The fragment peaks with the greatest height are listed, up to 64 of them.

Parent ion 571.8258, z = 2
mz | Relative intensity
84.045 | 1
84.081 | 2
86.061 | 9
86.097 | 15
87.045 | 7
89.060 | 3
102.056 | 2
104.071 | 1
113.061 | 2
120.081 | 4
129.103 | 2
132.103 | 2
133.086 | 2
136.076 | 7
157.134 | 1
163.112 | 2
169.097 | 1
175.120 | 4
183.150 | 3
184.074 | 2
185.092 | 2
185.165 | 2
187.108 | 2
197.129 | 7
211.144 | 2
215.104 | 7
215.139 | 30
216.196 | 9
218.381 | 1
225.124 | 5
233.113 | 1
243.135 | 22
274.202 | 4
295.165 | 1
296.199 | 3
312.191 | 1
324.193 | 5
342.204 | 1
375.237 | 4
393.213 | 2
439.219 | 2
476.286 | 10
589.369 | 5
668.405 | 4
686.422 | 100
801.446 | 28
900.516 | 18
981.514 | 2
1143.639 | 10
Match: ELVDPLTTVR
Posterior probability: 99%
Modifications: none
Calculated mass: 1141.6343 Da
Mass error: +2.4 ppm
Matched intensity: 74%
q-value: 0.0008
Observed mass: 1141.637 Da
Stretches of unproven order: E1-L2, T8-V9
Assigned peaks:
686.422  y6
215.139  a2
801.446  y7
243.135  b2
900.516  y8
86.097  L/I immonium
476.286  y4
215.104  internal-VD
589.369  y5
225.124  b2-H2O
324.193  b3-H2O
175.120  y1
668.405  y6-H2O
375.237  y3
183.150  internal-PL-CO
102.056  a1
187.108  internal-VD-CO
439.219  b4-H2O
211.144  internal-PL
84.045  E-H2O immonium
312.191  internal-PLT
342.204  b3

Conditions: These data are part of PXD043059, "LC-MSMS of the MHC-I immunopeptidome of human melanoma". The biological material was derived from Homo sapiens. No enzymatic digestion preceded the measurement of these peptides. Mass spectrometer: orbitrap.